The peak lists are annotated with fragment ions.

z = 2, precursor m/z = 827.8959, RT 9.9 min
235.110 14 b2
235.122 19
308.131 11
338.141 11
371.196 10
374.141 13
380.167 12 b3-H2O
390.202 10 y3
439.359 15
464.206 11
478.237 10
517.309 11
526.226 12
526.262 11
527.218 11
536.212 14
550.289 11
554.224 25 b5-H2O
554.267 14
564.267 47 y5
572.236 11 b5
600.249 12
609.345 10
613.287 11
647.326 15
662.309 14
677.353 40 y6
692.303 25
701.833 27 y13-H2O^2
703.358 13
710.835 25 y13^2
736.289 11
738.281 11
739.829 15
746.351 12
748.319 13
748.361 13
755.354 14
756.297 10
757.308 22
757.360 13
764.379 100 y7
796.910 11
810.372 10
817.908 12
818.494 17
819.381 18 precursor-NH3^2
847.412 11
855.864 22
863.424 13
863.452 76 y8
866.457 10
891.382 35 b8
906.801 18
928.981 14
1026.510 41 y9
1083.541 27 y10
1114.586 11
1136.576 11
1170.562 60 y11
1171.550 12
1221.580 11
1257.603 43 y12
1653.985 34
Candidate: FSYSSGYVSLSSENK (prob. 99%)
Mods: none
Calculated monoisotopic mass: 1653.7522 Da
Error: +15.1 ppm
Matched intensity: 49%
Bond coverage: 10 of 14
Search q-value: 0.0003
Measured neutral mass: 1653.777 Da
Order not fixed by the main ion series: F1-S2, E13-K15

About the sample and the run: Proteins were digested with trypsin.